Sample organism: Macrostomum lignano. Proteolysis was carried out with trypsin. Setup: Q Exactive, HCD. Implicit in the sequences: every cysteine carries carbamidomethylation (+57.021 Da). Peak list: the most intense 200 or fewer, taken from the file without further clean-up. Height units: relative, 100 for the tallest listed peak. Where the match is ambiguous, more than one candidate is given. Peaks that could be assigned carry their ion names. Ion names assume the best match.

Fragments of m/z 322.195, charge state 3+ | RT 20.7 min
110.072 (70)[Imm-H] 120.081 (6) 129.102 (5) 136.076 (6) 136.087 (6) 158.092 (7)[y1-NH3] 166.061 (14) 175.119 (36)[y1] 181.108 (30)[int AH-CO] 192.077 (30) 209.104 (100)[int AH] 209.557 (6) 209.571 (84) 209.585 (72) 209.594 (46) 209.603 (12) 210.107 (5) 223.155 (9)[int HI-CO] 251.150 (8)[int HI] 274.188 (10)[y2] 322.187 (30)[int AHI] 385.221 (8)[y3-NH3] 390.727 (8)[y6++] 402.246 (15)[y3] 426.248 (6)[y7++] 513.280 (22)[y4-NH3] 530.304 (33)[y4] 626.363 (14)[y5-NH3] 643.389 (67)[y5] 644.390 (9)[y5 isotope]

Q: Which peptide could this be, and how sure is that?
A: LAHIQQVR
Estimated confidence: 0.99

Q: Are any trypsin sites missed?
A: Missed cleavages: none.